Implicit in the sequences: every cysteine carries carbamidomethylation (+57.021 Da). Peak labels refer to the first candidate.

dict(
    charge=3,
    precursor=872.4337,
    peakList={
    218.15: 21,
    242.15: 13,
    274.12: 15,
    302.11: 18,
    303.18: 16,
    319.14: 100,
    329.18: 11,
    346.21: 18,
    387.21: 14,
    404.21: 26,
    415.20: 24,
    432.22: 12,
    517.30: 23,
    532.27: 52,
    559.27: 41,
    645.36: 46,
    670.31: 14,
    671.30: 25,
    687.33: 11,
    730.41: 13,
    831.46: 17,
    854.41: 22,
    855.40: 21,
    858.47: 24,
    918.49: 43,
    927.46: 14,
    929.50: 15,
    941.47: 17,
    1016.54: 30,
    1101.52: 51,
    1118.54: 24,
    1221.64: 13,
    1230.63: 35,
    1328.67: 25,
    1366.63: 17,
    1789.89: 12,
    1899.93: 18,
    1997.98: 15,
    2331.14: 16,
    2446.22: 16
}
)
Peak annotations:
645.36 → y6
517.30 → y5
302.11 → a3
831.46 → b8
274.12 → y2
927.46 → b9-H2O
730.41 → y20(3+)
Proposed peptide: LESPHPGLNFVSDAQQYSKAGDVR
Probability: 30%
Alternatives: other, probability 70%
Neutral mass: 2614.279 Da

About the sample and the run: Organism(s): Saccharomyces cerevisiae. Conditions of this sample: material: cell lysate; extract: GFP-Trap immunoprecipitate. The peptides come from proteins digested with trypsin. These spectra were measured on Q Exactive HF. MS2 resolution: low (0.5 m/z tolerance).